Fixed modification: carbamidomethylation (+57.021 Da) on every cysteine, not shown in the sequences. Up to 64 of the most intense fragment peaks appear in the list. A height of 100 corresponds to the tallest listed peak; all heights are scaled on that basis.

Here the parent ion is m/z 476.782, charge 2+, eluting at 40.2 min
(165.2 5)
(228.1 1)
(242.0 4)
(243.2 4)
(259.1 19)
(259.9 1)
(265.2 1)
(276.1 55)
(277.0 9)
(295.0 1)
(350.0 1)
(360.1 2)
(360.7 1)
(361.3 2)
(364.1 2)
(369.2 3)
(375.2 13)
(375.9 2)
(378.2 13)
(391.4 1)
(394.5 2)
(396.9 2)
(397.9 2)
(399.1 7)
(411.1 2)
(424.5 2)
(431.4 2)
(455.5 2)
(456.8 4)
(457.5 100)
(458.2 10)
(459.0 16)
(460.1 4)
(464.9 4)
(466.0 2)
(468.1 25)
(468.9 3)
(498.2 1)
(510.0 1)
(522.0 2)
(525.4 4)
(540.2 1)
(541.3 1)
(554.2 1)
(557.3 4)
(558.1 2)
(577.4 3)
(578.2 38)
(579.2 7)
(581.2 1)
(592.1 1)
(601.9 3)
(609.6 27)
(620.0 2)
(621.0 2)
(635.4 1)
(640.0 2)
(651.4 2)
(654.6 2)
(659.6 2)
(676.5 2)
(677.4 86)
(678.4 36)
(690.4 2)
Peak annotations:
378.2: y4
578.2: y6
677.4: y7
276.1: b2
375.2: b3
259.1: b2-NH3
458.2: b4-H2O
557.3: b5-H2O
558.1: b5-H2O isotope
579.2: y6 isotope
678.4: y7 isotope
First choice: FQVTVPGAK(+6)
Est. probability: 45%
Other contenders: none

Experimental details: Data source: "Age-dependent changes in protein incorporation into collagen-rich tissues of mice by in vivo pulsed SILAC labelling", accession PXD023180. Sample: Mus musculus. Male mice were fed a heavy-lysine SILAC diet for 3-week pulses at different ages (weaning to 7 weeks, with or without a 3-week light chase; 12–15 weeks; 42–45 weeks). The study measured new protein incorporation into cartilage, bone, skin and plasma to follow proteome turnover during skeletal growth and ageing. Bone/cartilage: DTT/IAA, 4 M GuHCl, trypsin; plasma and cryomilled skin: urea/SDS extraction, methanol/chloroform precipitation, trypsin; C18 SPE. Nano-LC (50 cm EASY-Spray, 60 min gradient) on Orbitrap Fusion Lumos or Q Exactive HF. Experimental condition: treatment: pulsed SILAC heavy lysine diet. Enzyme used for proteolysis: trypsin. Note that fragmentation was by CID. Expect fragment mass errors of up to 0.5 m/z.